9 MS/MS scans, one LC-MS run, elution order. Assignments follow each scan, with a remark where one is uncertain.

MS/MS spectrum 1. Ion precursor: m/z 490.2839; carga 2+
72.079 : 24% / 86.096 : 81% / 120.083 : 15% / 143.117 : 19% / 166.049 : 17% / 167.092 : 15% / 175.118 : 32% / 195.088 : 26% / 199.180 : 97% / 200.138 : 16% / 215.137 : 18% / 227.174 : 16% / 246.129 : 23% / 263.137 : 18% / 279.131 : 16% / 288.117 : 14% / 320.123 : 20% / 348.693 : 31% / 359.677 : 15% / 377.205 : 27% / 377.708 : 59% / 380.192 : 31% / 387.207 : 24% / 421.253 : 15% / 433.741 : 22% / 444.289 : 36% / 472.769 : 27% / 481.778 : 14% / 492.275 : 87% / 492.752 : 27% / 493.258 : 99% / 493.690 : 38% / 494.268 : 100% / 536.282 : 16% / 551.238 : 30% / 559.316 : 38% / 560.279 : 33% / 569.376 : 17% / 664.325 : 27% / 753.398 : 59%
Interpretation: LLGHDAVVR [0.99]
Identified fragments: y1 (175.118), y4 (444.289), y5 (559.316), y6^2 (348.693), y7 (753.398), y7^2 (377.205), y8^2 (433.741), b2 (227.174), b4 (421.253), b5 (536.282), a2 (199.180), parent-NH3^2 (481.778), imm V (72.079), imm L/I (86.096)

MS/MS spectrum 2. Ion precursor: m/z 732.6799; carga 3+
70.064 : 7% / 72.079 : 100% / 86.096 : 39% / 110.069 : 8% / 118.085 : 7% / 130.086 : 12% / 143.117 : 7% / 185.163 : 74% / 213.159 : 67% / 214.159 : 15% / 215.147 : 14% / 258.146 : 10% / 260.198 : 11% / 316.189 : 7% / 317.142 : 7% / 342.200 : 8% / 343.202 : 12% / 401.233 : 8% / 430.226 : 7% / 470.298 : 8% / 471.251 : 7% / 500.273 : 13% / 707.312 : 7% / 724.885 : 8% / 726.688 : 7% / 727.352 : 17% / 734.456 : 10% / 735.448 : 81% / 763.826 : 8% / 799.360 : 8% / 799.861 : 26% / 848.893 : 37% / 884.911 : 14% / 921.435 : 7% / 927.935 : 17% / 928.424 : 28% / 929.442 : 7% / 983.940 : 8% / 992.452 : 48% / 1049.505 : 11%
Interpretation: VLESAVANAEHNEGADVDDLK [0.90]
Identified fragments: y2 (260.198), y15^2 (799.360), y16^2 (848.893), y18^2 (927.935), y19^2 (992.452), b2 (213.159), b3 (342.200), b5 (500.273), y1-NH3 (130.086), y19-NH3^2 (983.940), a2 (185.163), parent-H2O^3 (726.688), int(SAV) (258.146), imm V (72.079), imm L/I (86.096), imm H (110.069)

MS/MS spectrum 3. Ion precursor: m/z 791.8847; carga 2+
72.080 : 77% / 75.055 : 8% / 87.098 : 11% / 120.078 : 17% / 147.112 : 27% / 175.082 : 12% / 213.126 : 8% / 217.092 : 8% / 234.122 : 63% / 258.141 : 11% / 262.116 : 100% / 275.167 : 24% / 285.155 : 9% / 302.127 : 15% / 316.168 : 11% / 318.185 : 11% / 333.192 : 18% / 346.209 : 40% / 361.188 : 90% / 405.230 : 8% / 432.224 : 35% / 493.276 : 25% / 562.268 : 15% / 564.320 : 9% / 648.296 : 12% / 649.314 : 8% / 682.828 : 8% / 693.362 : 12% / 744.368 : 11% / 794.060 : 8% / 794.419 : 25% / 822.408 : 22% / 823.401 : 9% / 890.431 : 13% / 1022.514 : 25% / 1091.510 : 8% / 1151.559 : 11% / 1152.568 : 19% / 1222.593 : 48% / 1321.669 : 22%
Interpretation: NFVAESLEEAFAQK [0.65] or NFVAESIEEAFAQK [0.30]
I/L variants: identical fragment masses.
Identified fragments (best match): y1 (147.112), y2 (275.167), y3 (346.209), y4 (493.276), y5 (564.320), y6 (693.362), y7 (822.408), y9 (1022.514), y10 (1151.559), y11 (1222.593), y12 (1321.669), b2 (262.116), b3 (361.188), b4 (432.224), b6 (648.296), b8 (890.431), y2-NH3 (258.141), b7-NH3 (744.368), a2 (234.122), a3 (333.192), imm V (72.080), imm F (120.078)

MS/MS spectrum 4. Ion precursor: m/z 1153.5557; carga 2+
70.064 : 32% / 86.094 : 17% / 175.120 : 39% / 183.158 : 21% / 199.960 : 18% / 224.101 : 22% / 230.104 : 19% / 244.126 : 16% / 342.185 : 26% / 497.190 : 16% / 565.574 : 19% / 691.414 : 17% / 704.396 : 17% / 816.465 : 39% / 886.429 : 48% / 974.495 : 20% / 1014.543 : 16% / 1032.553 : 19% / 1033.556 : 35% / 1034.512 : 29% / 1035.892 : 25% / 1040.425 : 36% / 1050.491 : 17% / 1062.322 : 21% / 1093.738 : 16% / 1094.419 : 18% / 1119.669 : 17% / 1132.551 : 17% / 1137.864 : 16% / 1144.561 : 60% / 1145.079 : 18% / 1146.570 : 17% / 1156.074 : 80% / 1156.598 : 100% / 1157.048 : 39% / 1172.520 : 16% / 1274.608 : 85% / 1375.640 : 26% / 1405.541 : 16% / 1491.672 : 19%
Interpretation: MPILTFIDTPGAYPGIDAEER [0.90]
Identified fragments: y1 (175.120), y8 (886.429), y12 (1274.608), y13 (1375.640), b3 (342.185), b7 (816.465), b9 (1032.553), b9-H2O (1014.543), parent-H2O^2 (1144.561), parent-NH3^2 (1145.079), imm P (70.064), imm L/I (86.094)

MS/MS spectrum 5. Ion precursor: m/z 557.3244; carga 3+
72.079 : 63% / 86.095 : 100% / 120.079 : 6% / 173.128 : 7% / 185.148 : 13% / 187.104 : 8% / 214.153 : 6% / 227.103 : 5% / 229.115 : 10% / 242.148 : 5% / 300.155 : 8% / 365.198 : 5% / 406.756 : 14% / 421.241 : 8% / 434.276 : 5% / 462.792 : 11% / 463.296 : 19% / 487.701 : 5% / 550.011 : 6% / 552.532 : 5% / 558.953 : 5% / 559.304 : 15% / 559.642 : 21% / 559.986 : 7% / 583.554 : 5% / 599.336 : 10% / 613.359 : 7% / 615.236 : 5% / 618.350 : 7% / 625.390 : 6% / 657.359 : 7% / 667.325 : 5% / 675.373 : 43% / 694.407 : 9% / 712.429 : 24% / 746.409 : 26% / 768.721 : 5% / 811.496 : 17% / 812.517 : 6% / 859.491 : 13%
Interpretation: VSLADLIVLAGTAAVEK [0.90]
Identified fragments: y6 (618.350), y7 (675.373), y8 (746.409), y9 (859.491), b6 (599.336), b7 (712.429), b8 (811.496), y7-H2O (657.359), y8-NH3^2 (365.198), y9-H2O^2 (421.241), int(LAD) (300.155), imm V (72.079), imm L/I (86.095)

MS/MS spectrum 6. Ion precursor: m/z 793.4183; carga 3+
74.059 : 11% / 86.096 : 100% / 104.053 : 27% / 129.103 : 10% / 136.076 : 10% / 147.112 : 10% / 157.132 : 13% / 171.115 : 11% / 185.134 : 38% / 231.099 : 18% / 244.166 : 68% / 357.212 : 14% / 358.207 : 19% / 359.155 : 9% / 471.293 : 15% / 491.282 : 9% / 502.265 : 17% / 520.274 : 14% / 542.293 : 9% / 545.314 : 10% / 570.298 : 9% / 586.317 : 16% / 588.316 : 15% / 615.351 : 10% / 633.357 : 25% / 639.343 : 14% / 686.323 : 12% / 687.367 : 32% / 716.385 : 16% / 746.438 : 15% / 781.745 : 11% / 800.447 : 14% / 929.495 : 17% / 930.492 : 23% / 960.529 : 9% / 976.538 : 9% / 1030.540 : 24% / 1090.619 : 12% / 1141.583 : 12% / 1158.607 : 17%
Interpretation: LAATYIITELMGATELTDLNPK [0.99]
Identified fragments: y1 (147.112), y1^2 (74.059), y2 (244.166), y3 (358.207), y4 (471.293), y5 (586.317), y6 (687.367), y7 (800.447), y8 (929.495), y9 (1030.540), y11 (1158.607), b4 (357.212), b5 (520.274), b6 (633.357), b7 (746.438), b9 (976.538), y1-H2O (129.103), y10-H2O^2 (542.293), y11-NH3 (1141.583), b5-H2O (502.265), b6-H2O (615.351), a2 (157.132), int(GATE) (359.155), int(TYII) (491.282), imm L/I (86.096), imm M (104.053), imm Y (136.076)

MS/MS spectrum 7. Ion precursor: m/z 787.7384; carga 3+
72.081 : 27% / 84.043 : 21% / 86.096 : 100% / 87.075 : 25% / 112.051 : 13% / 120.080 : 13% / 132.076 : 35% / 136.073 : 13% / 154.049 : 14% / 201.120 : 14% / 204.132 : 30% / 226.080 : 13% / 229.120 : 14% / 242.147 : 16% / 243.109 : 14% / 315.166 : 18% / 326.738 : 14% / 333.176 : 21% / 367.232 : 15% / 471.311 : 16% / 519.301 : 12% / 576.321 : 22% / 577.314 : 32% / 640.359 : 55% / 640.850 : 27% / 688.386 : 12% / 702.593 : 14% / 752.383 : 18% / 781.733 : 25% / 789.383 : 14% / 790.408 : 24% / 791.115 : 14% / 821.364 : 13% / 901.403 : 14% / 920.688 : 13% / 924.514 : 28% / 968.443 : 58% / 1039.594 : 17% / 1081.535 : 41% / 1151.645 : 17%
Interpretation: VTLRPIEDINQIFDEMLEGK selected as M+1 [0.90]
Identified fragments: y2 (204.132), y3 (333.176), y7 (821.364), y8 (968.443), y9 (1081.535), b2 (201.120), b8 (924.514), b9^2 (519.301), b10 (1151.645), b10^2 (576.321), b11^2 (640.359), y3-H2O (315.166), b12-NH3^2 (688.386), parent-NH3^3 (781.733), int(QI) (242.147), int(NQ) (243.109), imm V (72.081), imm E-H2O (84.043), imm L/I (86.096), imm F (120.080)

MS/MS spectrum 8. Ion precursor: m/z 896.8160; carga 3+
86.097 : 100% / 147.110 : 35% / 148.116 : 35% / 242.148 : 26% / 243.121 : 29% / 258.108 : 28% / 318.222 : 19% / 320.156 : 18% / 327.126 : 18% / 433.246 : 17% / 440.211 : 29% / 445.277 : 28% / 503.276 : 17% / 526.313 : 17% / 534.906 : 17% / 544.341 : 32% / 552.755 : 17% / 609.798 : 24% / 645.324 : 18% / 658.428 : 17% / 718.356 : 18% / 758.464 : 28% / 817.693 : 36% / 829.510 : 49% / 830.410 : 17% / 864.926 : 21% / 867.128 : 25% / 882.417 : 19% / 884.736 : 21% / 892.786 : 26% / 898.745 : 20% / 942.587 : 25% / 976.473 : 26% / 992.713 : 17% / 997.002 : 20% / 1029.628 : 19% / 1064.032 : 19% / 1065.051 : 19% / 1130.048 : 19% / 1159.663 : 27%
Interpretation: AFTLNSNEVLEALQESLATIVQAVK [0.90]
Identified fragments: y1 (147.110), y4 (445.277), y5 (544.341), y7 (758.464), y8 (829.510), y9 (942.587), y10 (1029.628), b3 (320.156), b4 (433.246), b9 (976.473), imm L/I (86.097)

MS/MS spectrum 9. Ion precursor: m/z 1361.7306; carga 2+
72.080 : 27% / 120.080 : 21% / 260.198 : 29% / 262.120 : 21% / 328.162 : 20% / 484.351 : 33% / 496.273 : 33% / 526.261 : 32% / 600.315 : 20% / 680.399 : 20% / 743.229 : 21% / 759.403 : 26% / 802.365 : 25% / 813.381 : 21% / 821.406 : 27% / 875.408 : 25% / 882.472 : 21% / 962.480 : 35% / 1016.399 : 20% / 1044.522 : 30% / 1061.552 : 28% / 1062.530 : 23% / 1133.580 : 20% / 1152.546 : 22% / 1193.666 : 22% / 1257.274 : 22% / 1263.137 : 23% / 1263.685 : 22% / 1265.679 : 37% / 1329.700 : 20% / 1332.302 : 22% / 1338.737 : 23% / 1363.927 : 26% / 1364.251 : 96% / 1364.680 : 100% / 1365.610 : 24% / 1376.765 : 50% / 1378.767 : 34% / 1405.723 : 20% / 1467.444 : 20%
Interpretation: FNLSNMLAAVATLLALDYALDEILK [0.90]
Identified fragments: y2 (260.198), y11 (1263.685), y12 (1376.765), b2 (262.120), b9 (962.480), b10 (1061.552), y9-NH3 (1062.530), b10-NH3 (1044.522), b13-NH3 (1329.700), imm V (72.080), imm F (120.080)

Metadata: Source organism: Pseudomonas putida KT2440. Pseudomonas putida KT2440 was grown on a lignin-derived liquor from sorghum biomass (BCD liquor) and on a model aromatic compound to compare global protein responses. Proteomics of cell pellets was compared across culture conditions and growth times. Conditions of this sample: strain: KT2440; material: cell pellet; time: 10 hours. The protease here was trypsin. The measurements were made on 6550 iFunnel Q-TOF LC/MS.